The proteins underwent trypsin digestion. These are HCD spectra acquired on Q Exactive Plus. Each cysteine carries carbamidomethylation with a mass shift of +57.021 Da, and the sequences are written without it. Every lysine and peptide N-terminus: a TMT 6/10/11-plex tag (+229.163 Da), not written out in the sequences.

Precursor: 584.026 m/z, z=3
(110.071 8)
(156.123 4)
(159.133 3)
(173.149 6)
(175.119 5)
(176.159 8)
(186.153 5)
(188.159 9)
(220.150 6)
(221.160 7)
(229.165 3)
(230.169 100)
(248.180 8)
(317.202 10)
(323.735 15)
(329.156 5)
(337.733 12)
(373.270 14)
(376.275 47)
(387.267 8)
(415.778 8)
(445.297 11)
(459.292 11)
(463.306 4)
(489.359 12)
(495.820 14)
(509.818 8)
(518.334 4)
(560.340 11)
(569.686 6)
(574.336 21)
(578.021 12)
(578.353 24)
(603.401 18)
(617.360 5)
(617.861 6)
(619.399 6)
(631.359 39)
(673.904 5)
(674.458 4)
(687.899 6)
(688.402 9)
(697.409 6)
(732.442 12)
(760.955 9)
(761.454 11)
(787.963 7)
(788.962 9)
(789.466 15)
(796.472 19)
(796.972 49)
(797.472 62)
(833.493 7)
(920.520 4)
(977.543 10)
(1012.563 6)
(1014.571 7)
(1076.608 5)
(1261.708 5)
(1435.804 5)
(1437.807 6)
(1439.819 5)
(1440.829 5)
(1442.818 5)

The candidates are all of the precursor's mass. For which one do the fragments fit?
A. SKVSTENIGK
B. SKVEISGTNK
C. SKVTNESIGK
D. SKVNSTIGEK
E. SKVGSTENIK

E = SKVGSTENIK. Matched ions (b and y): 9 for A, 8 for B, 8 for C, 8 for D and 19 for E.

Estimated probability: 0.99
Identified fragments:
y1+ +K	376.275
y2+ +I	489.359
y3+ +N	603.401
y4+ +E	732.442
y5+ +T	833.493
y6+ +S	920.520
y7+ +G	977.543
y8+ +V	1076.608
b1+ +S	317.202
b2+ +K	674.458
b2++	337.733
b3++ +V	387.267
b4++ +G	415.778
b5++ +S	459.292
b6++ +T	509.818
b7++ +E	574.336
b8+ +N	1261.708
b8++	631.359
b9++ +I	687.899
precursor-H2O+++	578.021
precursor-NH3+++	578.353
intact tag	230.169
b9++ isotope	688.402